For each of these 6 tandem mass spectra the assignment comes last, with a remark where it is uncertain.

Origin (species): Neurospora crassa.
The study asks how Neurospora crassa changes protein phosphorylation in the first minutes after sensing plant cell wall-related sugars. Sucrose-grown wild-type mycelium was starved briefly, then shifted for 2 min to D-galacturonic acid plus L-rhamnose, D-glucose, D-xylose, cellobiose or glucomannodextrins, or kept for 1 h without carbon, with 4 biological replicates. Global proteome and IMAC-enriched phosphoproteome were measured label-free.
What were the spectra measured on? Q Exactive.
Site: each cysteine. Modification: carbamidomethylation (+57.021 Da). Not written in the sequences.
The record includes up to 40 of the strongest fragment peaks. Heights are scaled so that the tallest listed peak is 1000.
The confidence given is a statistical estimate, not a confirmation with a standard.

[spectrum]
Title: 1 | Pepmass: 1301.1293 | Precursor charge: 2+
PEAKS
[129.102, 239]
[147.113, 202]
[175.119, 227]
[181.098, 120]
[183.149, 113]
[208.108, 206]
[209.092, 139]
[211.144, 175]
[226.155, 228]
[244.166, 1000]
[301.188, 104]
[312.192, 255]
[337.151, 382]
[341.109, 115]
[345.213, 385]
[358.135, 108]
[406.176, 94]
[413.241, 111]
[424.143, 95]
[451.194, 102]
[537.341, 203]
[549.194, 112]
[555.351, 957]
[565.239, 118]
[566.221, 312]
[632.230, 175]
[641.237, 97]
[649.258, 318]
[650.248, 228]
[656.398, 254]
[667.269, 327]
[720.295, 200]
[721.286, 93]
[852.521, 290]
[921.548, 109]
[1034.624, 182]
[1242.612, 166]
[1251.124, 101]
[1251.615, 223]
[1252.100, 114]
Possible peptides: no reliable match

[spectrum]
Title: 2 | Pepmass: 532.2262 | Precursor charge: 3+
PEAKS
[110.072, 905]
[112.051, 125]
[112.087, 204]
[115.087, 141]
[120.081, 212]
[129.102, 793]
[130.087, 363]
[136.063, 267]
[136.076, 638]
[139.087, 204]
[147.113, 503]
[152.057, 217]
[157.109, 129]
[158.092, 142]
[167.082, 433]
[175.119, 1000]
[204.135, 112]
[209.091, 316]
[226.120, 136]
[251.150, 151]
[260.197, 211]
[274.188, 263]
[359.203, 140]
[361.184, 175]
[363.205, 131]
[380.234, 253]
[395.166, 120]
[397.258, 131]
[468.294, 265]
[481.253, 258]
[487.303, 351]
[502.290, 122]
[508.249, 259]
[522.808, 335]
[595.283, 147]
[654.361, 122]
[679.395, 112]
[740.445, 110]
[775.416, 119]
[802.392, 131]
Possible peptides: not identified

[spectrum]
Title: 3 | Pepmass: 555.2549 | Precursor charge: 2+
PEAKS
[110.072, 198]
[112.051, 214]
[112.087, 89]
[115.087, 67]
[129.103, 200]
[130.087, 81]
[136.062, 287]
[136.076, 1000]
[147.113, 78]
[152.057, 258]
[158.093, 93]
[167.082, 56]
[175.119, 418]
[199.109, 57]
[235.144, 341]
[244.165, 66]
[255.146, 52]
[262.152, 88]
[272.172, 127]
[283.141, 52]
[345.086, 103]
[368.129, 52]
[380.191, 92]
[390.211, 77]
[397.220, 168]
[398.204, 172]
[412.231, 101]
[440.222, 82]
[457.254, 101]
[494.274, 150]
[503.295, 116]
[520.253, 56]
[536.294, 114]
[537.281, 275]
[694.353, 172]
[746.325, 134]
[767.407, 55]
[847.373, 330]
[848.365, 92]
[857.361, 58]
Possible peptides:
1) VYTY(+79.97)IQSR - strong
2) VYT(+79.97)YIQSR - very weak
The peaks do not settle the modification site.
Precursor error: -0.2 ppm
Share of listed intensity explained: 46%
Stretches of unproven order: V1-Y2
Peak assignments under the best match: immonium Y 136.076; y1 175.119; a2 235.144; y6 847.373; y5 746.325; y4 503.295; internal-TY(+79.97) 345.086; y1-NH3 158.093; b6 848.365; immonium R-NH3 112.087; y2 262.152; y3 390.211

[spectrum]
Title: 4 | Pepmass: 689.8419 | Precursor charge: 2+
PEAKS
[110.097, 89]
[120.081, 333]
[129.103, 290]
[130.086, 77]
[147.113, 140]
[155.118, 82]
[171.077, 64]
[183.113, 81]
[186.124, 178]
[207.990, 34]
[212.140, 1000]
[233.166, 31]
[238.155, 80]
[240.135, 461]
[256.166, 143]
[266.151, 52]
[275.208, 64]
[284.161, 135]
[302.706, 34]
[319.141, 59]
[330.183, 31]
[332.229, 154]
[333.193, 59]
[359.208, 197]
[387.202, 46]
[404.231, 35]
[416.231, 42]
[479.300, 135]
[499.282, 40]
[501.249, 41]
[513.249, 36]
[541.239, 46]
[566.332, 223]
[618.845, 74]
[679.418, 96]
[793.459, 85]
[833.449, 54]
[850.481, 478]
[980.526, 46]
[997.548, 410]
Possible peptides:
1) TS(+79.97)LFGNLSFGKK - weak
2) T(+79.97)SLFGNLSFGKK - very weak
The peaks do not settle the modification site.
Peak assignments under the best match: y8 850.481; y9 997.548; immonium F 120.081; y1-H2O 129.103; y5 566.332; internal-GK 186.124; y3 332.229; y1 147.113; b3-H3PO4 284.161; y4 479.300; y6 679.418; y7 793.459; y1-NH3 130.086; b2-H3PO4 171.077; y2 275.208; internal-FGK 333.193; internal-FGN 319.141; y8-NH3 833.449; y9-NH3 980.526; y9²⁺ 499.282

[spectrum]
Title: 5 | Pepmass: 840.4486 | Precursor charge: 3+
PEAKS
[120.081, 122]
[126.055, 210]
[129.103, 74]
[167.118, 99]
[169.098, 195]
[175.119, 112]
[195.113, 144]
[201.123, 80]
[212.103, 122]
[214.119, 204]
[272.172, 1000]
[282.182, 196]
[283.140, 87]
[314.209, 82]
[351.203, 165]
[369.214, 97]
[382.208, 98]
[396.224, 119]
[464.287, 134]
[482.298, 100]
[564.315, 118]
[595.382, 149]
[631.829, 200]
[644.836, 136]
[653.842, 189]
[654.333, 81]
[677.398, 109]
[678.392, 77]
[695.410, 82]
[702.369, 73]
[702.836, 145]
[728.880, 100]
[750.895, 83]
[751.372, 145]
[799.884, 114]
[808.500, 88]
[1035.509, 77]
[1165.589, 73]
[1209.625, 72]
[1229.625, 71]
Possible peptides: no peptide assigned

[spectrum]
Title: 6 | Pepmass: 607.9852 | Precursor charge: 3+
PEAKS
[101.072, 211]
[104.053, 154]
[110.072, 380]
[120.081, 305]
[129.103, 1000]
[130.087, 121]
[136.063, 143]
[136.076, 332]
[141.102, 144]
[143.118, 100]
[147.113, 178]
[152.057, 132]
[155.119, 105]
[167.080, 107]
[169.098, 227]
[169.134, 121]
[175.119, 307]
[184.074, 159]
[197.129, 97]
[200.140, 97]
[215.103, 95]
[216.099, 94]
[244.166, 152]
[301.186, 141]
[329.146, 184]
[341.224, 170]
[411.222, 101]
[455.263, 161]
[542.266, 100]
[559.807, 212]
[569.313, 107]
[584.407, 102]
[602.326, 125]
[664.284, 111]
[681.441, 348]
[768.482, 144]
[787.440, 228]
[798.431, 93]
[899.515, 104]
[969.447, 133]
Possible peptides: unidentified